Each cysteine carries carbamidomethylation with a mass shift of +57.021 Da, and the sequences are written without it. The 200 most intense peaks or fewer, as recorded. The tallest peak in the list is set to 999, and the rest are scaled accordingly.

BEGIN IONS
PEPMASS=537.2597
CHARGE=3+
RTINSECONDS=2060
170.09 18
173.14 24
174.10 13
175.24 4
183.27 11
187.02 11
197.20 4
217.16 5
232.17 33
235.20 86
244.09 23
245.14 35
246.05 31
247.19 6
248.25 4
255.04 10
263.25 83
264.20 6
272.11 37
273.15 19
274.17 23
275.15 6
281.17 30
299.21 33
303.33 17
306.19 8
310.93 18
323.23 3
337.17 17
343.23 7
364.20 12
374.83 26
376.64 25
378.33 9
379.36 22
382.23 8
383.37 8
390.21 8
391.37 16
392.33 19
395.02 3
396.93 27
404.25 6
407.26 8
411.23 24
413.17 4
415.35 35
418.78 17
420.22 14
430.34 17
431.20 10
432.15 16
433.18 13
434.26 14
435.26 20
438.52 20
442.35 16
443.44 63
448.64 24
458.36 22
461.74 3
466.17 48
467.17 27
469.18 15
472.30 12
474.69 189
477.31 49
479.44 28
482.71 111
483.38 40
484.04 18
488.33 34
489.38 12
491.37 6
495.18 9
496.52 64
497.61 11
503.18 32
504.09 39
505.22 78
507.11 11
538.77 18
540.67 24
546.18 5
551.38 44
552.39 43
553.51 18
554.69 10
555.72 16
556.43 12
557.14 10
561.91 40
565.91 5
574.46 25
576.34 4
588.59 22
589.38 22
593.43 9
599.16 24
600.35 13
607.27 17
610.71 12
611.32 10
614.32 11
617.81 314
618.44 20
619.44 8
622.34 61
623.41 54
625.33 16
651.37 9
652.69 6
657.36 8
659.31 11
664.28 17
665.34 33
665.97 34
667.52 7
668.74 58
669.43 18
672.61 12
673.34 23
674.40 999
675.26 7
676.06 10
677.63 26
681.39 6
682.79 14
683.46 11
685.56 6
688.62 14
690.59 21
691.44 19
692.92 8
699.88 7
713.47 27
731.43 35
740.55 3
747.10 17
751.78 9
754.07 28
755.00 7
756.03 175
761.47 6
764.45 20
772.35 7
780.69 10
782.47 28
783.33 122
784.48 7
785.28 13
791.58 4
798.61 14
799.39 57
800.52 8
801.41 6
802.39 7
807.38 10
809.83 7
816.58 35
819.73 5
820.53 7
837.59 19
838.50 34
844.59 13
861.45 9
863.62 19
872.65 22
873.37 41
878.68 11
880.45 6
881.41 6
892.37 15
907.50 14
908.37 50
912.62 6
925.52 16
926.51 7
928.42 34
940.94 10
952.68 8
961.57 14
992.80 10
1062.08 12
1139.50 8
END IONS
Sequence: M(ox)DLSVLPNNNHPDK
Reliability: tentative, 50%
Not ruled out: CICKPGFQLASDGR selected as M+1 (doubtful, 5%)
Different peptides fit this precursor.
Precursor neutral mass: 1608.757 Da
Fragment ions for the leading candidate: 235.20 = a2, 263.25 = b2, 482.71 = y13-H2O 3+ or y13-NH3 3+, 496.52 = y4, 497.61 = y4 iso1, 574.46 = y10 2+, 617.81 = y11 2+, 674.40 = y12 2+, 838.50 = y7

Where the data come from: This sample is of Homo sapiens origin. Plasma immunodepleted of 14 abundant proteins (MARS-14), acetone precipitated, S-Trap trypsin digestion; nanoLC (125 min gradient, C18) on Orbitrap Elite, label-free quantification with MaxQuant. The sample: material: blood plasma, immunodepleted of 14 abundant proteins. Cleaved with trypsin. Fragment spectra were generated by CID and measured on LTQ Orbitrap Elite. The fragment scans are low resolution (about ±0.5 m/z).